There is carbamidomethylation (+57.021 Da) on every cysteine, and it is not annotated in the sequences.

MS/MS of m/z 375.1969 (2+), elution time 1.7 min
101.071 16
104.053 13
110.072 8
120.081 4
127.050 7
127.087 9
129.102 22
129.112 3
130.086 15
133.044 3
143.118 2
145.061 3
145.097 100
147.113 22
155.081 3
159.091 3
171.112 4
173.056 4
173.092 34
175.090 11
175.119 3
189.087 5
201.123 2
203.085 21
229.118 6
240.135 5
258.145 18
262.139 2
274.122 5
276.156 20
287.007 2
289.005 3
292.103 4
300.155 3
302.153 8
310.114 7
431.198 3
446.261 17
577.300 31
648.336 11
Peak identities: 147.113 (y1+ +K), 276.156 (y2+ +E), 446.261 (y4+ +AV), 577.300 (y5+ +M), 648.336 (y6+ +A), 173.092 (b2+ +TA), 129.102 (y1-H2O+), 130.086 (y1-NH3+), 258.145 (y2-H2O+), 155.081 (b2-H2O+), 145.097 (a2+), 143.118 (int AV-CO), 171.112 (int AV), 175.090 (int AM-CO), 201.123 (int VE-CO), 203.085 (int AM), 229.118 (int VE), 274.122 (int AMA), 300.155 (int AVE), 302.153 (int MAV), 431.198 (int MAVE), 104.053 (immonium M)
Match: TAMAVEK (secure, 99%)
Precursor error: +0.4 ppm | Intensity explained: 81% | Bond coverage: 5 of 6 | Protein match: Complement C5 isoform X1 (c5, A0A1S3PRG9) | Position in protein: 1167-1173 | Organism: Salmo salar | Neutral mass: 748.379 Da | Stretches of unproven order: A4-V5

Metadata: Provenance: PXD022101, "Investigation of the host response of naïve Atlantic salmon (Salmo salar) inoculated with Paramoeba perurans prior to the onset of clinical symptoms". Organism(s): Salmo salar. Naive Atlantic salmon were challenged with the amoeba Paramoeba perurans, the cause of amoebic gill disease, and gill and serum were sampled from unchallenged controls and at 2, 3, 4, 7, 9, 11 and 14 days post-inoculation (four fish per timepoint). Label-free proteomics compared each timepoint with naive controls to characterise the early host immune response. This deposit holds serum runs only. Experimental condition: material: blood serum. Digestion enzyme: trypsin. The spectra come from Q Exactive, and fragmentation was by HCD.